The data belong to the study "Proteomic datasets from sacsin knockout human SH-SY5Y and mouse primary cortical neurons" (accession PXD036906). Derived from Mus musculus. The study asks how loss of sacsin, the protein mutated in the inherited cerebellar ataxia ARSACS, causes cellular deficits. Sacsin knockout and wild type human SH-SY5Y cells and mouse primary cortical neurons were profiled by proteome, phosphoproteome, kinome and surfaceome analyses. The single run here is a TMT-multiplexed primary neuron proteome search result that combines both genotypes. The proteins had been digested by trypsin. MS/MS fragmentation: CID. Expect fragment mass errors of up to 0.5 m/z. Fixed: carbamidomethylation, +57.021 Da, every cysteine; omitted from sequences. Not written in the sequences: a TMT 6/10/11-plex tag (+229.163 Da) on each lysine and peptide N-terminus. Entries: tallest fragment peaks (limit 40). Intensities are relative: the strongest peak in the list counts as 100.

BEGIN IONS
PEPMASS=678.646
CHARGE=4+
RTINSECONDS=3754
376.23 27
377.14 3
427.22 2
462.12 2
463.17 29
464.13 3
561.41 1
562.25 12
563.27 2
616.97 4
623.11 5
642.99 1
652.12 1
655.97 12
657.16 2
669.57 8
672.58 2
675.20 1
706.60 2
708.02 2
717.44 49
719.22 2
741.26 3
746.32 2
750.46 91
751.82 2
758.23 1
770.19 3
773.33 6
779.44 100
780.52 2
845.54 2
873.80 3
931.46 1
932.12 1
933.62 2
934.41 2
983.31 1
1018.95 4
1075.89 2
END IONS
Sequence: RLNTVAHYQVPDGSVVALVSK [90%]
Modifications: only the fixed ones
Chemical formula: C116[13C]8H205N31[15N]2O34
Backbone bonds with an ion: 6 of 20
Protein's organism: Mus musculus
Observed mass: 2710.555 Da
Order taken from the database: R1-V15
Peaks accounted for:
mz,ion
779.44,b(20)+++
750.46,b(19)+++
717.44,b(18)+++
463.17,y(2)
376.23,y(1)
655.97,b(16)+++
562.25,y(3)
623.11,b(15)+++
1018.95,b(17)++
464.13,y(2) iso1
377.14,y(1) iso1
934.41,b(15)++
563.27,y(3) iso1